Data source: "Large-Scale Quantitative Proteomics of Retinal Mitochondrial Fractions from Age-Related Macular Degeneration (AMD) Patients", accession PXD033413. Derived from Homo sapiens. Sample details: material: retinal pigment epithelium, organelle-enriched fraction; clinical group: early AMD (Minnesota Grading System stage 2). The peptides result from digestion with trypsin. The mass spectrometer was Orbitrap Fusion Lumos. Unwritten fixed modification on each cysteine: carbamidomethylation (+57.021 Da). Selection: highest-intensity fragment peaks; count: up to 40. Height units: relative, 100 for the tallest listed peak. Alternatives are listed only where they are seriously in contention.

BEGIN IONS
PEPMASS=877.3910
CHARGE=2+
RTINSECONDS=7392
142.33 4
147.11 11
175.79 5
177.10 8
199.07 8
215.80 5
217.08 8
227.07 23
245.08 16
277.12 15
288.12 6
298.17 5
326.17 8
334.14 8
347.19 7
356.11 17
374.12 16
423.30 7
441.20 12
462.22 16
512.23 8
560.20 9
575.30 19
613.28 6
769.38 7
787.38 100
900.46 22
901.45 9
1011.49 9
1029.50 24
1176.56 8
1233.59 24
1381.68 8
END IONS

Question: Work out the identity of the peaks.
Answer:
147.11	y(1)+ +K
347.19	y(3)+ +AE
462.22	y(4)+ +D
575.30	y(5)+ +I
787.38	y(7)+ +PD
900.46	y(8)+ +I
1029.50	y(9)+ +E
1176.56	y(10)+ +F
1233.59	y(11)+ +G
245.08	b(2)+ +ED
374.12	b(3)+ +E
769.38	y(7)-H2O+
1011.49	y(9)-H2O+
227.07	b(2)-H2O+
356.11	b(3)-H2O+
560.20	b(5)-H2O+
217.08	a(2)+
277.12	internal EF
326.17	internal IPD
334.14	internal EFG
441.20	internal PDID
512.23	internal PDIDA

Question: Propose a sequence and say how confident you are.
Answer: EDEFGFEIPDIDAEK (prob. 99%)

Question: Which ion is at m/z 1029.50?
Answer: Ion: y(9)+. m/z: 1029.50. Corresponds to the last 9 residues (EIPDIDAEK), charge 1+.

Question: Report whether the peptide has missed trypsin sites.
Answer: No site was missed.